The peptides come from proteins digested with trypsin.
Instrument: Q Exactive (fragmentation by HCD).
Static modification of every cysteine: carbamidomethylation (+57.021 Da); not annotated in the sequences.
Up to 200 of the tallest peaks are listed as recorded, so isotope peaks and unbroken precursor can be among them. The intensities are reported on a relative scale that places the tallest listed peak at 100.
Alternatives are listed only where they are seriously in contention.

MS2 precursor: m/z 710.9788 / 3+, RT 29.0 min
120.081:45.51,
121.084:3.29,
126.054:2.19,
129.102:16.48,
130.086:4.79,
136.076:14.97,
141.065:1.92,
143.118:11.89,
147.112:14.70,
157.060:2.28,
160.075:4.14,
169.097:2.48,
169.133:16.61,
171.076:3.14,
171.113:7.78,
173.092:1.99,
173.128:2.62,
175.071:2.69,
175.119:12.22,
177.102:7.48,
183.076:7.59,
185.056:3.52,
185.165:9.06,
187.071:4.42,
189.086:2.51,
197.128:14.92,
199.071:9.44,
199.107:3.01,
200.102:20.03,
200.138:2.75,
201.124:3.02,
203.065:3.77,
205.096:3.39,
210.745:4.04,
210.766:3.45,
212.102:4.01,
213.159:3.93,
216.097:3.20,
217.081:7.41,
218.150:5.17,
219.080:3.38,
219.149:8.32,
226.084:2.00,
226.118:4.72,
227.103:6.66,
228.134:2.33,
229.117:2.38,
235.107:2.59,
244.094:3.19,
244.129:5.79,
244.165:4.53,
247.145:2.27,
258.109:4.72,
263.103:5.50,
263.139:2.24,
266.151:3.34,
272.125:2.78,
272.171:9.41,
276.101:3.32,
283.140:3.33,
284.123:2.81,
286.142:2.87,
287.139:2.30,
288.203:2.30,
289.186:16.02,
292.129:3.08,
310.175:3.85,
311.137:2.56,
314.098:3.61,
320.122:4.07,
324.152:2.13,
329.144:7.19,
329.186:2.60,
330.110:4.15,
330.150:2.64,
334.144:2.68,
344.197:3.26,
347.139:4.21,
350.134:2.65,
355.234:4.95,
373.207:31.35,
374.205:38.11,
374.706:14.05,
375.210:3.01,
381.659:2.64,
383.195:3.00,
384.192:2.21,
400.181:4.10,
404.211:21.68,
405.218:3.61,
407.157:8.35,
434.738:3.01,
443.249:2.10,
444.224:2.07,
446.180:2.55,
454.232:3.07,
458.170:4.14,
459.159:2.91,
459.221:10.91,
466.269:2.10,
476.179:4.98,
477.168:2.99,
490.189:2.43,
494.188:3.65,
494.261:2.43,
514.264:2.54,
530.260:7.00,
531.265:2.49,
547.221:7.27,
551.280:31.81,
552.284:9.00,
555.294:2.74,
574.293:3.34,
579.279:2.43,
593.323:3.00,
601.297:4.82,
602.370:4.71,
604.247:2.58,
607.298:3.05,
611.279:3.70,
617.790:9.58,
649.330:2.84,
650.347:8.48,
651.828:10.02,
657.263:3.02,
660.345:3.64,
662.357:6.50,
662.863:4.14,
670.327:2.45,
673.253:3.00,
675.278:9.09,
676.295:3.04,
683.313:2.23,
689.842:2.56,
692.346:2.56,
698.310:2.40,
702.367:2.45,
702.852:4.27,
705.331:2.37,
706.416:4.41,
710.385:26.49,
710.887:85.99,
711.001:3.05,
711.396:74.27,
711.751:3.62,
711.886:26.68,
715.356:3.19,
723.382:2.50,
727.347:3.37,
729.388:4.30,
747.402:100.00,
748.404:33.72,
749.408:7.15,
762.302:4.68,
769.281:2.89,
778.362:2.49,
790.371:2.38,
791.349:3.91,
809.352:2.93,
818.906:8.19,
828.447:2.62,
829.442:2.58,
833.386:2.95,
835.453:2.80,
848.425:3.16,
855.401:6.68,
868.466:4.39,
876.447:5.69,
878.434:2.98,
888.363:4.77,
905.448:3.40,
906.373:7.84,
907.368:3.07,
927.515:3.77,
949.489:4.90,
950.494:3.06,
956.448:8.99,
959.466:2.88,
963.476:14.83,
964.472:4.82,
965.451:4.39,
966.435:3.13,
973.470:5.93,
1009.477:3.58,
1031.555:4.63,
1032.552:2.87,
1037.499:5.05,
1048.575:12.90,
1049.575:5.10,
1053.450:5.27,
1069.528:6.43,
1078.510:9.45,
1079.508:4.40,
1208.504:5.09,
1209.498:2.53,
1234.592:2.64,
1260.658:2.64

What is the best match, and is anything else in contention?
- AQEAM(+15.99)QSSGFDSEPVFN(+0.98)AAK - secure

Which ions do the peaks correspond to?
[(147.112, "y1"), (218.150, "y2"), (289.186, "y3"), (404.211, "y4"), (551.280, "y5"), (650.347, "y6"), (747.402, "y7"), (374.205, "y7++"), (876.447, "y8"), (963.476, "y9"), (1078.510, "y10"), (966.435, "y18++"), (200.102, "b2"), (329.144, "b3"), (400.181, "b4"), (547.221, "b5"), (675.278, "b6"), (762.302, "b7"), (906.373, "b9"), (129.102, "y1-H2O"), (130.086, "y1-NH3"), (200.138, "y2-H2O"), (201.124, "y2-NH3"), (183.076, "b2-NH3"), (311.137, "b3-H2O"), (611.279, "b6-CH4SO"), (657.263, "b6-H2O"), (698.310, "b7-CH4SO"), (888.363, "b9-H2O"), (157.060, "internal SS-H2O"), (169.133, "internal PV-CO"), (175.071, "internal SS"), (177.102, "internal GF-CO"), (185.056, "internal DS-H2O"), (187.071, "internal N(+0.98)A"), (189.086, "internal SE-CO"), (197.128, "internal PV"), (199.071, "internal SE-H2O"), (199.107, "internal EP-CO"), (203.065, "internal DS"), (205.096, "internal GF"), (216.097, "internal QS"), (217.081, "internal SE"), (219.080, "internal AM(+15.99)"), (219.149, "internal VF-CO"), (227.103, "internal EP"), (235.107, "internal FD-CO"), (247.145, "internal VF"), (258.109, "internal QE"), (263.103, "internal FD"), (276.101, "internal M(+15.99)Q"), (292.129, "internal SGF"), (320.122, "internal GFD"), (344.197, "internal PVF"), (347.139, "internal AM(+15.99)Q"), (350.134, "internal FDS"), (407.157, "internal SGFD"), (459.221, "internal PVFN(+0.98)"), (476.179, "internal QEAM(+15.99)"), (530.260, "internal PVFN(+0.98)A"), (601.297, "internal PVFN(+0.98)AA"), (120.081, "imm. F"), (121.084, "imm. F 13C"), (330.150, "b3 13C"), (374.706, "y7++ 13C"), (375.210, "y7++ 13C2"), (405.218, "y4 13C"), (531.265, "internal PVFN(+0.98)A 13C"), (552.284, "y5 13C"), (748.404, "y7 13C"), (749.408, "y7 13C2"), (907.368, "b9 13C"), (964.472, "y9 13C"), (1079.508, "y10 13C")]

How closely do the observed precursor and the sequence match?
From the calculated m/z, 710.9810, an error of -3.1 ppm follows.

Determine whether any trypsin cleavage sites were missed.
No, none.

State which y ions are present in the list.
y1, y2, y3, y4, y5, y6, y7, y8, y9, y10 and y18.